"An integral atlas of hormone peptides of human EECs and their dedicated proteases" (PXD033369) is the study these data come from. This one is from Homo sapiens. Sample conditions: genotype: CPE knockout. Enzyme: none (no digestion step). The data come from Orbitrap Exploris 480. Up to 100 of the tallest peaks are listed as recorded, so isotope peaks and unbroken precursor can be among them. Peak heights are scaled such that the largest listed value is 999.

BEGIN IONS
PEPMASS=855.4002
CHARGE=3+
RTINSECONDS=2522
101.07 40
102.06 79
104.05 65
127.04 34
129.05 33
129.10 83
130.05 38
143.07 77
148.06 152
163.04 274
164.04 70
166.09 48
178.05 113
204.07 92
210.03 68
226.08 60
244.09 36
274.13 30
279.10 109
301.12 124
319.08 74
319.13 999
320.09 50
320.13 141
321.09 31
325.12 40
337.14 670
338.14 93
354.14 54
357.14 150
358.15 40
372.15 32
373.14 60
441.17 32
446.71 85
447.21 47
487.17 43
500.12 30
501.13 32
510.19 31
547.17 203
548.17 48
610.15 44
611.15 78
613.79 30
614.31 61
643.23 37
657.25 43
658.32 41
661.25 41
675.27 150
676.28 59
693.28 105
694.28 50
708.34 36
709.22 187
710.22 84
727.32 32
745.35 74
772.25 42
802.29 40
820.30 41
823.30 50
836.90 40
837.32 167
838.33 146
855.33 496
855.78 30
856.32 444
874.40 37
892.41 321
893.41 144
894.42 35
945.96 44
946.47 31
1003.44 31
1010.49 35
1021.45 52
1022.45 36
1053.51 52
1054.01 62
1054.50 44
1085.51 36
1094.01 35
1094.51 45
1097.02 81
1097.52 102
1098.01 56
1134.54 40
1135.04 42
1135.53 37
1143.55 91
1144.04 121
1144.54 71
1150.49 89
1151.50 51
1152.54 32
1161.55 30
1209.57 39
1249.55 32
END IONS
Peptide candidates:
1) ENQSSQAELKEAVEEPSSKDVME (0.90)
Modified residues: none
Calculated monoisotopic mass: 2563.1596 Da
Backbone bonds with an ion: 12 of 22
From protein: Chromogranin-A (CHGA, P10645)
Measured neutral mass: 2563.179 Da
Order taken from the database: E1-N2, S5-Q6, A7-A12, P16-S17, S18-D20
Labelled peaks:
| m/z | ion |
|---|---|
| 101.07 | immonium Q |
| 102.06 | a1 |
| 104.05 | immonium M |
| 130.05 | y1-H2O |
| 148.06 | y1 |
| 226.08 | b2-H2O |
| 244.09 | b2 |
| 279.10 | y2 |
| 354.14 | b3-H2O |
| 372.15 | b3 |
| 441.17 | b4-H2O |
| 446.71 | y8²⁺ |
| 447.21 | y8²⁺ isotope |
| 613.79 | b11-H2O²⁺ |
| 614.31 | internal PSSKDV |
| 657.25 | b6-NH3 |
| 658.32 | b12²⁺ |
| 708.34 | y6 |
| 727.32 | b7-H2O |
| 836.90 | y15-H2O²⁺ |
| 874.40 | y8-H2O |
| 892.41 | y8 |
| 893.41 | y8 isotope |
| 894.42 | y8 2nd isotope |
| 945.96 | y17²⁺ |
| 946.47 | y17²⁺ isotope |
| 1003.44 | y9-H2O |
| 1021.45 | y9 |
| 1022.45 | y9 isotope |
| 1053.51 | y19²⁺ |
| 1054.01 | y19²⁺ isotope |
| 1054.50 | y19²⁺ 2nd isotope |
| 1085.51 | b20-NH3²⁺ |
| 1094.01 | b20²⁺ |
| 1094.51 | b20²⁺ isotope |
| 1097.02 | y20²⁺ |
| 1134.54 | b21-H2O²⁺ |
| 1135.04 | b21-H2O²⁺ isotope |
| 1143.55 | b21²⁺ |
| 1144.04 | b21²⁺ isotope |
| 1144.54 | b21²⁺ 2nd isotope |
| 1150.49 | y10 |
| 1151.50 | y10 isotope |
| 1152.54 | y21-NH3²⁺ |
| 1249.55 | y11 |